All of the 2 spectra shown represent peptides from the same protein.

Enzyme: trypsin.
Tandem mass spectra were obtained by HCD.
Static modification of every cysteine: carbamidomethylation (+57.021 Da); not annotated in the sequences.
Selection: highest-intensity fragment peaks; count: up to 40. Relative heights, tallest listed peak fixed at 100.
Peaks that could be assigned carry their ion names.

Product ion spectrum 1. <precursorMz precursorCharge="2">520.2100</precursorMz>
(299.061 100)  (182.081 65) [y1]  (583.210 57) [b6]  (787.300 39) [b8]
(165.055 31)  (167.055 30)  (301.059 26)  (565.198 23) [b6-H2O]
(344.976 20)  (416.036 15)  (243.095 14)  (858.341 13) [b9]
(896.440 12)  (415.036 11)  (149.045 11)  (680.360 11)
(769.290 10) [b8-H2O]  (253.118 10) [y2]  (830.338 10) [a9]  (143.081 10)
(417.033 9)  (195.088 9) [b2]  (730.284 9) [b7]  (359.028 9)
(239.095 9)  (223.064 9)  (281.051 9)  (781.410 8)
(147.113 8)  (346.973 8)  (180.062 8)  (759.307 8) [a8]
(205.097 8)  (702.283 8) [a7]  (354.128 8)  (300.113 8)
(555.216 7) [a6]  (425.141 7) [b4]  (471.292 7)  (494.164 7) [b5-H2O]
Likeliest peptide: HGDDSAFGAY, very high, 99%

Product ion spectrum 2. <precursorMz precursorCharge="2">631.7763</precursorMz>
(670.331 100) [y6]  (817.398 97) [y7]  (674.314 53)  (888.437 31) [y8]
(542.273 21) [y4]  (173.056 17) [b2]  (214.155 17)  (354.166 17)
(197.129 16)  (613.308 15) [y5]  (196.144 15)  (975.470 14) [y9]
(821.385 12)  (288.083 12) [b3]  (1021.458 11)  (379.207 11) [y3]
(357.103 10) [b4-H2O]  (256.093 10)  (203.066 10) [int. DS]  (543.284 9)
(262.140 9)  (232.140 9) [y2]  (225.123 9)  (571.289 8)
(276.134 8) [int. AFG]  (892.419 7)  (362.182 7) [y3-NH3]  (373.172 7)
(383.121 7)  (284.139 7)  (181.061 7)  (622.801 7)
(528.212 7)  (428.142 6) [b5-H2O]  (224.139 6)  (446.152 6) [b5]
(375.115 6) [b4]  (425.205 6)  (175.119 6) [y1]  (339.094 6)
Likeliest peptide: GDDSAFGAYFGR, very high, 99%

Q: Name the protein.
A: Major outer membrane protein (B9G79_16175, A0A1Z3NBZ9, Bdellovibrio bacteriovorus).

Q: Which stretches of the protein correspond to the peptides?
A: HGDDSAFGAY (77-86), GDDSAFGAYFGR (78-89).

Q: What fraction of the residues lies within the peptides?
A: Covered residues: 13/357 (4%).